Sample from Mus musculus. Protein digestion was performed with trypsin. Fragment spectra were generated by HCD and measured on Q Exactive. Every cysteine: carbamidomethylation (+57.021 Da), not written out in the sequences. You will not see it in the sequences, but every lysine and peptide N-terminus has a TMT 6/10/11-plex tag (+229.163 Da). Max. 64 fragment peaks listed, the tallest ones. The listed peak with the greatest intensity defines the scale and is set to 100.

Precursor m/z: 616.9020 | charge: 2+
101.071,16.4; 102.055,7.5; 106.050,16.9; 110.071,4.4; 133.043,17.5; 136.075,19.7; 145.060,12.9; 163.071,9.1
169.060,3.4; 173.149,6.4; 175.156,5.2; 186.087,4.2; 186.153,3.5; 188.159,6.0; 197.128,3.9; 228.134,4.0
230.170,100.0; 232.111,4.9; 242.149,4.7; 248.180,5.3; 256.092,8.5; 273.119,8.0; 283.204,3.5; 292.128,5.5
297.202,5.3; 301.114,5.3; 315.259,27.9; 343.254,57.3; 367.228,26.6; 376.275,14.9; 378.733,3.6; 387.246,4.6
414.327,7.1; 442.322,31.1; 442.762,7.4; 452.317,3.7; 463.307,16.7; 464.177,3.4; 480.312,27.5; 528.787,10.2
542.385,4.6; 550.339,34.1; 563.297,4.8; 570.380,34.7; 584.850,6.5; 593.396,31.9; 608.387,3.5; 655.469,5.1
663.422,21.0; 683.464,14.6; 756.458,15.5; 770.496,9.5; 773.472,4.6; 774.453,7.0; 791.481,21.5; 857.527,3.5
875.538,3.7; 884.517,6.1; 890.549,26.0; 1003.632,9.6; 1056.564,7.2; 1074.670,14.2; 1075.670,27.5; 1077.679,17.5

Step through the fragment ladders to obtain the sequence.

The precursor appears at m/z 616.9020 with charge 2+; its neutral mass is 1231.789 Da.

Beginning at water plus a proton (19.018), read the y ions from the C-terminus:
y1 376.275: +357.257 = K(+229.16)
y2 463.307: +87.032 = S
y3 550.339: +87.032 = S
y4 663.422: +113.083 = L/I
y5 791.481: +128.059 = Q
y6 890.549: +99.068 = V
MH+ minus the last y ion: 342.25 = L/I with the terminal +229.16

b ions, from the N-terminus, starting at a proton (1.007):
b1 343.254: +342.247 = L/I with the terminal +229.16
b2 442.322: +99.068 = V
b3 570.380: +128.058 = Q
b4 683.464: +113.084 = L/I
b5 770.496: +87.032 = S
b6 857.527: +87.031 = S
From the last b ion up to MH+ less water: 357.26 = K(+229.16)

Match = LVQLSSK, mass (calc.) = 1231.791 Da. Note that the steps do not separate L from I.

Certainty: high
Fragment matches:
376.275,y1
463.307,y2
550.339,y3
663.422,y4
791.481,y5
890.549,y6
343.254,b1
442.322,b2
570.380,b3
683.464,b4
770.496,b5
857.527,b6
773.472,y5-H2O
774.453,y5-NH3
315.259,a1
414.327,a2
542.385,a3
655.469,a4
608.387,precursor-NH3^2+
101.071,imm Q
230.170,cleaved tag